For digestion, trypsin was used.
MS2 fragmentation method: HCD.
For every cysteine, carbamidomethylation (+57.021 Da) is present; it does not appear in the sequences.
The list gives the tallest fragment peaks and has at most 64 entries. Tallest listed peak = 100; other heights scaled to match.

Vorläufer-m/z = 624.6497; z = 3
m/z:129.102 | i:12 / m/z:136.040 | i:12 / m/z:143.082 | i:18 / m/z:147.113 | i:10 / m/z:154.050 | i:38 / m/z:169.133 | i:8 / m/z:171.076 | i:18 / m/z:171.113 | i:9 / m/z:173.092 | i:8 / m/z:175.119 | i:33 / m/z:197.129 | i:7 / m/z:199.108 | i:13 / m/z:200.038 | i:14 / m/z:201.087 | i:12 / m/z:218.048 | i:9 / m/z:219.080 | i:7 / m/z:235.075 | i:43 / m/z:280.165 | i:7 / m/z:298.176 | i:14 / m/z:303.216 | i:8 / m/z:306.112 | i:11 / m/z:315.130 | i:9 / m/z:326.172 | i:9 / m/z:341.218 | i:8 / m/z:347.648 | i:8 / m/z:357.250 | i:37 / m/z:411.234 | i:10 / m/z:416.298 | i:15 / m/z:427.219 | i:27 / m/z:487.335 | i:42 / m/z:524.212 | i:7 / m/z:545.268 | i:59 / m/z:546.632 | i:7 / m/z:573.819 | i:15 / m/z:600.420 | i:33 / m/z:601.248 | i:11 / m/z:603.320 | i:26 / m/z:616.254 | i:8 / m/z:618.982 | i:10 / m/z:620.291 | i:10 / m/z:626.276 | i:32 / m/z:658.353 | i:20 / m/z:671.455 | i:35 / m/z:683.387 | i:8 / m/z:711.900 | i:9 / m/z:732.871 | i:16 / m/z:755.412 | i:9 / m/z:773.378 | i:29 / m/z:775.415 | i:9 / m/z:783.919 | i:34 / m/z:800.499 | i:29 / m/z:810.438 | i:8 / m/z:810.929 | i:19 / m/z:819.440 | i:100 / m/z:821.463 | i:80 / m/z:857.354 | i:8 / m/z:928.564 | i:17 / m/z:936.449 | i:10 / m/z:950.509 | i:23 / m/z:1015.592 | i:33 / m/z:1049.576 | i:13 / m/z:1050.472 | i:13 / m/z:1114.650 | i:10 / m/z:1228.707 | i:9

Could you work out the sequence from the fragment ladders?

The 3+ precursor at m/z 624.6497 corresponds to a neutral mass of 1870.927 Da.

The y ions, taken from the C-terminus, build up from water plus a proton (19.018):
y1 175.119: +156.101 = R
y2 303.216: +128.097 = K
y3 416.298: +113.082 = L/I
y4 487.335: +71.037 = A
y5 600.420: +113.085 = L/I
y6 671.455: +71.035 = A
y7 800.499: +129.044 = E
y8 928.564: +128.065 = Q
y9 1015.592: +87.028 = S
y10 1114.650: +99.058 = V
y11 1228.707: +114.057 = N
Last y -> MH+ (whole peptide): 643.23 = a stretch that the mass alone does not identify

We read the b series from the N-terminus, starting from a proton (1.007):
b2 235.075: +234.068 = maybe M(+15.99) + S; order not shown
b3 306.112: +71.037 = A
b(n) 857.354: +551.242 = a stretch that the mass alone does not identify

Joining the ladders at b 306.112 and y 1228.707: 338.12 = a stretch that the mass alone does not identify

Result: <gap 234.068>A<gap 338.12>NVSQEALALKR, incomplete where a mass is shown. L = Leu or Ile.

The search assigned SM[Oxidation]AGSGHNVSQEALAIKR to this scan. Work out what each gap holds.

SM[Oxidation] accounts for the 234.068 gap (calc. 234.067).
GSGH accounts for the 338.12 gap (calc. 338.134).
Peptide mass: 1870.932 Da (calculated).

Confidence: 99%
Identified fragments: b2-CH4SO 171.076, internal EA-CO 173.092, y1 175.119, internal EA 201.087, internal M[Oxidation]A 219.080, b2 235.075, y2 303.216, b3 306.112, y3 416.298, y4 487.335, y16^3+ 546.632, y5 600.420, b12^2+ 601.248, parent-CH4SO^3+ 603.320, parent-NH3^3+ 618.982, y6 671.455, y12^2+ 683.387, y13^2+ 711.900, y14^2+ 755.412, y15-NH3^2+ 775.415, y15^2+ 783.919, y7 800.499, y16-H2O^2+ 810.438, y16-NH3^2+ 810.929, y16^2+ 819.440, b9 857.354, y8 928.564, y9 1015.592, y10 1114.650, y11 1228.707